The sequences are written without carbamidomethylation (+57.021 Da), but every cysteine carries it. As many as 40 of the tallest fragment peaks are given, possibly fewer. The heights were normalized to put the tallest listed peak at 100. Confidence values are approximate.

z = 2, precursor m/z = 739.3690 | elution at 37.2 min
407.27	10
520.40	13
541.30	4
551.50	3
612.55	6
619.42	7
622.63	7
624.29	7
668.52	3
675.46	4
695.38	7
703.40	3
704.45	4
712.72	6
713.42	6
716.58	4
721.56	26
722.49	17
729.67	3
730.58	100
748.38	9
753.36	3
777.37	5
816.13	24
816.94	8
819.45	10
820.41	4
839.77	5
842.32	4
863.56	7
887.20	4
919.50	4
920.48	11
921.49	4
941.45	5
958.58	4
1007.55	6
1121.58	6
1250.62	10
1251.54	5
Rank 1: QVENSTAEVLTMR
ID confidence: 99%
Modifications: none
Elemental formula: C60H104N18O23S
Calculated mass: 1476.7242 Da
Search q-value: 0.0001
Protein: Uncharacterized protein (CHLRE_17g720450v5, A0A2K3CQA7)
Residues: 691-703
Taxon: Chlamydomonas reinhardtii
Neutral mass: 1476.723 Da
Residues whose order the peaks leave open: T11-R13
Matched peaks: {"730.58": "precursor-H2O 2+", "520.40": "y4", "920.48": "y8", "407.27": "y3", "819.45": "y7", "1250.62": "y11", "748.38": "y6", "619.42": "y5", "1007.55": "y9", "713.42": "b7-NH3", "1121.58": "y10", "1251.54": "y11 iso1", "941.45": "b9-NH3", "541.30": "b5-NH3", "921.49": "y8 iso1", "842.32": "b8-NH3", "958.58": "b9", "675.46": "y12 2+", "820.41": "y7 iso1"}

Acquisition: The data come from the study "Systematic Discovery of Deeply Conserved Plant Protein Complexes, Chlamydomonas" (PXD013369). Sample from Chlamydomonas reinhardtii. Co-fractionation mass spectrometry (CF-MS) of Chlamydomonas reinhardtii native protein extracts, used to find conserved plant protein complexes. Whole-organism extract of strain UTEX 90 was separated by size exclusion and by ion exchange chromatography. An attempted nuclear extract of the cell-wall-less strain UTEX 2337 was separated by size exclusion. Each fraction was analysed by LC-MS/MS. Proteins were subjected to digestion with trypsin. Frag. method: CID. Fragment masses are of low resolution, good to about 0.5 m/z.